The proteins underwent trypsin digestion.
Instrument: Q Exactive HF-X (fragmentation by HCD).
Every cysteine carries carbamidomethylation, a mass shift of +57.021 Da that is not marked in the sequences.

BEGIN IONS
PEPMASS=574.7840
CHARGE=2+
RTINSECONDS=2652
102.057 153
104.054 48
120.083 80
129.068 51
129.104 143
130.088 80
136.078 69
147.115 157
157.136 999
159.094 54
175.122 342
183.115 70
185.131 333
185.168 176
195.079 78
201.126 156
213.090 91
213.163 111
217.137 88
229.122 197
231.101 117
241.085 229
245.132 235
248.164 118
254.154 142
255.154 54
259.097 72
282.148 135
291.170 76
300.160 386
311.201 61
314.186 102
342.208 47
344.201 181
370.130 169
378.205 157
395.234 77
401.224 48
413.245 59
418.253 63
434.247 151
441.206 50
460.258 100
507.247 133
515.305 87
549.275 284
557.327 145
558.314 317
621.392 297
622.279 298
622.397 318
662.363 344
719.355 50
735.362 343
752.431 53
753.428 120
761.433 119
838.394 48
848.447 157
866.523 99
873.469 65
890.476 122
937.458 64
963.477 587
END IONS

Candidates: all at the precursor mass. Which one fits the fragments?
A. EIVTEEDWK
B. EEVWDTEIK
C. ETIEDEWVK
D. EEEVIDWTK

D.

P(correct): 0.99
Peak identities: 102.06 a1 | 129.10 y1-H2O | 130.09 y1-NH3 | 147.12 y1 | 159.09 imm W | 231.10 a2 | 241.09 b2-H2O | 248.16 y2 | 259.10 b2 | 342.21 int EVI | 370.13 b3-H2O | 434.25 y3 | 549.28 y4 | 662.36 y5 | 761.43 y6 | 890.48 y7